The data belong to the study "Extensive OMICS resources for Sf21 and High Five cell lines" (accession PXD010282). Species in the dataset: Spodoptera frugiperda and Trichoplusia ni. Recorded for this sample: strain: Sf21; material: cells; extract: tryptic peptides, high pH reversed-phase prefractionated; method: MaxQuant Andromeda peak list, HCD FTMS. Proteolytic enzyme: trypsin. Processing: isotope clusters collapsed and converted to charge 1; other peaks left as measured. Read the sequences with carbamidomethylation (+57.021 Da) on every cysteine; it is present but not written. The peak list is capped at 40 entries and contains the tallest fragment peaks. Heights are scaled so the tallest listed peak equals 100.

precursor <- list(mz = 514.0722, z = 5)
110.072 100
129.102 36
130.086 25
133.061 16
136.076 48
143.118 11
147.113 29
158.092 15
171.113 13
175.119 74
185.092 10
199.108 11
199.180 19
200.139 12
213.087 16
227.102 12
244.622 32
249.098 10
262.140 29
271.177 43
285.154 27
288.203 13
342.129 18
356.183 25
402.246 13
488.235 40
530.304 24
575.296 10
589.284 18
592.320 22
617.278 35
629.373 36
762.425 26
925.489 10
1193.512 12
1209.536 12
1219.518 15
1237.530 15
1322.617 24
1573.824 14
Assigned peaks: {"y1 +K": 147.113, "y14": 1573.824, "y1-H2O": 129.102, "y1-NH3": 130.086, "imm(H)": 110.072}
Proposed peptide: DCQHLILIGDHQQLRPSASHIK [toss-up]